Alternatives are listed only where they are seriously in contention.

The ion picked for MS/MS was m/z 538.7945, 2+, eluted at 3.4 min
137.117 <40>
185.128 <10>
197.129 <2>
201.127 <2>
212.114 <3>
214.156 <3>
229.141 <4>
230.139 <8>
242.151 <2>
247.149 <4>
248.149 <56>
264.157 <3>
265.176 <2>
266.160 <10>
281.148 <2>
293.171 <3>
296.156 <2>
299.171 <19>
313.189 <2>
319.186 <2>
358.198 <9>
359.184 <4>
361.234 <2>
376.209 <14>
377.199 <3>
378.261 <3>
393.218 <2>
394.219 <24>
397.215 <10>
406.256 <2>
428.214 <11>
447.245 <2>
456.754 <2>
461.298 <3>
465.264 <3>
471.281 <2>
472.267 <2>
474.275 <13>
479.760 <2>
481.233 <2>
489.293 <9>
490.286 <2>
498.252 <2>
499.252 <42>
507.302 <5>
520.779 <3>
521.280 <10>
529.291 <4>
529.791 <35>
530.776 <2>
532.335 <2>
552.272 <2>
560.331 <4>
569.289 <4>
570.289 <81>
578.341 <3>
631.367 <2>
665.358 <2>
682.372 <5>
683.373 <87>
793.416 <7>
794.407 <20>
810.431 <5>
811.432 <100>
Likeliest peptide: EK(+8.01)QLAAENR(+10.01)
ID confidence: confident
Modifications: a heavy SILAC label on K2 and a heavy SILAC label on R9 | Formula: C31[13C]12H75N9[15N]6O16 | Calculated mass: 1075.5741 Da | Precursor error: +0.3 ppm | Intensity explained: 79% | Residues whose order the peaks leave open: none
Fragment matches:
185.128 y1
214.156 int. QL-CO
242.151 int. QL
248.149 b2-H2O
265.176 int. K(+8.01)Q
266.160 b2
299.171 y2
313.189 int. QLA
376.209 b3-H2O
378.261 int. K(+8.01)QL
394.219 b3
397.215 y7-H2O 2+
428.214 y3
474.275 y8 2+
489.293 b4-H2O
499.252 y4
507.302 b4
529.791 p-H2O 2+
560.331 b5-H2O
570.289 y5
578.341 b5
631.367 b6-H2O
665.358 y6-H2O
683.373 y6
793.416 y7-H2O
794.407 y7-NH3
811.432 y7

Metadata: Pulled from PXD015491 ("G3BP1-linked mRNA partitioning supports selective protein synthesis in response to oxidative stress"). Species of origin: Homo sapiens. Conditions of this sample: strain: PC-3; material: cells; extract: streptavidin pull-down of APEX-biotinylated proteins; silac mix: light empty-vector APEX control and heavy APEX-G3BP1. The protein sample was treated with trypsin for digestion. Instrument: Orbitrap Fusion Lumos (fragmentation by HCD).